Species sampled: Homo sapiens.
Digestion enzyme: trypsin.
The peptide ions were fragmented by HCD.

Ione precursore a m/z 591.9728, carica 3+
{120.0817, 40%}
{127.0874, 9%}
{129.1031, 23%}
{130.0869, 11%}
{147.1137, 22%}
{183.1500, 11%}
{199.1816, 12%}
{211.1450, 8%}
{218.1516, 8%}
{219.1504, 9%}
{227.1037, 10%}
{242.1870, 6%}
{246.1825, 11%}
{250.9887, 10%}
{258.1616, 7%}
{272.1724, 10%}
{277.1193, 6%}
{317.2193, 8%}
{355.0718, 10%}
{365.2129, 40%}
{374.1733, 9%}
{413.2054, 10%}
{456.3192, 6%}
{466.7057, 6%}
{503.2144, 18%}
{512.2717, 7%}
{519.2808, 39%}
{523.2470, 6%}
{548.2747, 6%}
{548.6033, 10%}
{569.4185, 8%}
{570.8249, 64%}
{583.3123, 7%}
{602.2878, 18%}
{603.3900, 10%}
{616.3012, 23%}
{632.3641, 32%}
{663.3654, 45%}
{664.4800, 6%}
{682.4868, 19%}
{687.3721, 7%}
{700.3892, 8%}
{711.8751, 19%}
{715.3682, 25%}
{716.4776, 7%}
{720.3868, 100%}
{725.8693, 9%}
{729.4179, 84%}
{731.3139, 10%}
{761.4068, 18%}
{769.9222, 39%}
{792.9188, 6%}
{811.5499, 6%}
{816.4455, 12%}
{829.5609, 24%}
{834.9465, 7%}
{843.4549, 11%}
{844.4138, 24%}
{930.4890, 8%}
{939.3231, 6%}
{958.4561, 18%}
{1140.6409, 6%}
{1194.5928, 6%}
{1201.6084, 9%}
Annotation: y1 147.1137, y2 218.1516, y3 317.2193, y5 519.2808, y6 632.3641, y7 729.4179, y7^2 365.2129, y8 816.4455, y9 930.4890, b2 211.1450, b5 616.3012, b6 715.3682, b7 844.4138, b8 958.4561, y1-18 129.1031, y1-17 130.0869, a2 183.1500, a6 687.3721, internal-PEF 374.1733, internal-PLSD 413.2054, internal-PEFE 503.2144, internal-PLSDV 512.2717, internal-PLSDVA 583.3123, internal-PEFEV 602.2878, immonium F 120.0817
Peptide candidates:
#1 IPEFEVENSPLSDVAK	high, 99%
PTMs: none; Chemical formula: C79H124N18O28; Calculated mass: 1772.8832 Da; Error: +7.5 ppm; Share of listed intensity explained: 47%; Cleavages seen: 11 of 15; Organism: Homo sapiens; Order taken from the database: I1-P2, E3-E5, S12-D13